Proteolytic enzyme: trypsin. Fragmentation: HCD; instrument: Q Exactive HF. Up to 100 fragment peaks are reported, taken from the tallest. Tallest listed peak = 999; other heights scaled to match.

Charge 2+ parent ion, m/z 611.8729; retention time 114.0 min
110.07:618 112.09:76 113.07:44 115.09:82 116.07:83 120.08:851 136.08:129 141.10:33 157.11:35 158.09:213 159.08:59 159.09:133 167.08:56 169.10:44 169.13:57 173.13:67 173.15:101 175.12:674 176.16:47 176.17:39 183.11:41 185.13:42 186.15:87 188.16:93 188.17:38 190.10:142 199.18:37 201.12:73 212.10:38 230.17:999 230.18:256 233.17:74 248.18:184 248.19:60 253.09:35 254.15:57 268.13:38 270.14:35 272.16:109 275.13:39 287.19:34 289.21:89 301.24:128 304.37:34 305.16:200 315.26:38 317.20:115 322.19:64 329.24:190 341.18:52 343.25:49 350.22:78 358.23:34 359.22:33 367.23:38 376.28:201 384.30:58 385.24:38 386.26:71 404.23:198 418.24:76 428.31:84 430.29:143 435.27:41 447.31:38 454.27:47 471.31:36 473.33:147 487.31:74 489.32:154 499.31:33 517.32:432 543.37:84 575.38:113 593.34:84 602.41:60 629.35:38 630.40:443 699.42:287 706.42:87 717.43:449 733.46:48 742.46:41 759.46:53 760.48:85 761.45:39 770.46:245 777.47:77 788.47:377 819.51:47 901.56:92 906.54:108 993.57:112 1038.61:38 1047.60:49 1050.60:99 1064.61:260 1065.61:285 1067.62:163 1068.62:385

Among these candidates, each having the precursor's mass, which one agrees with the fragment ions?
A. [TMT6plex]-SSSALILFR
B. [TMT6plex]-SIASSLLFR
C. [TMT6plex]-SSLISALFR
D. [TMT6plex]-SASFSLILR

The peptide is [TMT6plex]-SSLISALFR (C).

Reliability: 0.99
Fragment annotation:
y1 175.12
y2 322.19
y3 435.27
y5 593.34
y6 706.42
y7 819.51
y8 906.54
b1 317.20
b2 404.23
b3 517.32
b4 630.40
b5 717.43
b6 788.47
b7 901.56
y1-18 157.11
y1-17 158.09
y2-17 305.16
y3-17 418.24
b3-18 499.31
b5-18 699.42
b6-18 770.46
a1 289.21
a3 489.32
a4 602.41
a6 760.48
SA internal 159.08
SL-28 internal 173.13
SL-18 internal 183.11
AL internal 185.13
SL internal 201.12
ISA-18 internal 254.15
ISA internal 272.16
LISA internal 385.24
imm(R-17) 112.09
imm(F) 120.08
tag ion 230.17